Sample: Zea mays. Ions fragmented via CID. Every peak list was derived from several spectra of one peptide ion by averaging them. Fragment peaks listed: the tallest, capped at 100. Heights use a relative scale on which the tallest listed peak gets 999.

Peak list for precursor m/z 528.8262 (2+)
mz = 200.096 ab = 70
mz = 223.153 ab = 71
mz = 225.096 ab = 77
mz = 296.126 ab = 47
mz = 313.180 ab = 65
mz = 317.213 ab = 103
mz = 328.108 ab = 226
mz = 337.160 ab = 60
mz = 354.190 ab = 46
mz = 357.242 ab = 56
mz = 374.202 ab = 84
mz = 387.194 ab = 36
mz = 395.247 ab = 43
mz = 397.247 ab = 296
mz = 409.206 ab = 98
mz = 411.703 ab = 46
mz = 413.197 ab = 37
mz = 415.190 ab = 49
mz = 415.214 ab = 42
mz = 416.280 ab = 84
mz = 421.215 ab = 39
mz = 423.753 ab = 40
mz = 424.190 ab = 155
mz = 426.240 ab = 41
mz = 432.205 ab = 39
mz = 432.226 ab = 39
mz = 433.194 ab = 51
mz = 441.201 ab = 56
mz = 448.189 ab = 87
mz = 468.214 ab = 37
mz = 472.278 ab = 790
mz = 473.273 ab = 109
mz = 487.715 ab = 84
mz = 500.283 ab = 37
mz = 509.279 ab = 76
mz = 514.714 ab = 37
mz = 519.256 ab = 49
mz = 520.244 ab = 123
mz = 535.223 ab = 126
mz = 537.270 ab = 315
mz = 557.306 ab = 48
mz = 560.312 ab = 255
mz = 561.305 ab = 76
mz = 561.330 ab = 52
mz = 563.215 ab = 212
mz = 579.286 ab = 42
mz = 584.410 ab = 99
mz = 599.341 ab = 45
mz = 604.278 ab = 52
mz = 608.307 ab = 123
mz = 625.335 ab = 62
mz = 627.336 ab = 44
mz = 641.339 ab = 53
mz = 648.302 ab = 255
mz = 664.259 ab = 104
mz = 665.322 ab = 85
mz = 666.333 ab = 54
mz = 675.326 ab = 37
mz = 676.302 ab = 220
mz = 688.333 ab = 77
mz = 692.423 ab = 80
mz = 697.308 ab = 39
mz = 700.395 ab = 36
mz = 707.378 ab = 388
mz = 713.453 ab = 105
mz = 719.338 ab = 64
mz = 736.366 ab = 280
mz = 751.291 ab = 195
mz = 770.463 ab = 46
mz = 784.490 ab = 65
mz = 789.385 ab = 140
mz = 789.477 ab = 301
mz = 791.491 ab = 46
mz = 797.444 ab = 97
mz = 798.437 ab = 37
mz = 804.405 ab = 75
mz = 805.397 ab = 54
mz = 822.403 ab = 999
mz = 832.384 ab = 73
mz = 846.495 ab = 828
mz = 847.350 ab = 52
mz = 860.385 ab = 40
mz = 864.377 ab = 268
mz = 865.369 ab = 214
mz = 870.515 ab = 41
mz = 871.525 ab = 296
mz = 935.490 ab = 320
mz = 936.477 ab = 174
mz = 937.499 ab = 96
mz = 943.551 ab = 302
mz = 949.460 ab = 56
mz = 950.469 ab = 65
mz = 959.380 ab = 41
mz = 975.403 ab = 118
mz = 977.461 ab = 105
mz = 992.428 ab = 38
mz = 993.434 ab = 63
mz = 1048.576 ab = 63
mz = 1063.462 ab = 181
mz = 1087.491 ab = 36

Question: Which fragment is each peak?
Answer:
ion	m/z
y8	846.495
y9^2+	472.278
y9	943.551
y7	789.477
internal PYLV	473.273
y3	317.213
b8	797.444
internal PYL	374.202
y4	416.280
y6	692.423
internal PGPY	415.190
internal PGPYLV	627.336
y7^2+	395.247
y8^2+	423.753
b8 iso1	798.437

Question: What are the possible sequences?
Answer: IPGPYLVGLK
Assignment confidence: 99%
Competing matches: none found

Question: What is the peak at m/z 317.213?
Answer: m/z 317.213, ion y3, the last 3 residues (GLK), charge 1+.